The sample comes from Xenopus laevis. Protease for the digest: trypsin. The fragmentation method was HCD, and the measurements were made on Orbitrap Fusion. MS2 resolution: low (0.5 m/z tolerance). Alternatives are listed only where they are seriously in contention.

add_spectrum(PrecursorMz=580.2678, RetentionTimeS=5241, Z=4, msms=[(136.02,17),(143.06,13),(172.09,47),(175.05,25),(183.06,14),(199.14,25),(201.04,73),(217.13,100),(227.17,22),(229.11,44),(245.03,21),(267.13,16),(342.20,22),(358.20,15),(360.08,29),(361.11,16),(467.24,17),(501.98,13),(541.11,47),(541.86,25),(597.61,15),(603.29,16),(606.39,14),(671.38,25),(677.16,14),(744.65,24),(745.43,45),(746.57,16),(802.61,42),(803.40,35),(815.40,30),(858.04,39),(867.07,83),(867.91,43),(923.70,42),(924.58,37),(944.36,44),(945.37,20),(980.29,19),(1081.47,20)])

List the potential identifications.
MLDLLEDFMEHEGYKYER
Conf.: 99%
Competing matches: none close

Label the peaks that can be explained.
175.05	y1
467.24	y3
815.40	y6
944.36	y7
1081.47	y8
541.11	y8(2+)
671.38	y10(2+)
744.65	y11(2+)
802.61	y12(2+)
867.07	y13(2+)
923.70	y14(2+)
980.29	y15(2+)
245.03	b2
360.08	b3
358.20	b6(2+)
217.13	a2
136.02	immonium Y
945.37	y7 M+1

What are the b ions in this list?
b2, b3 and b6.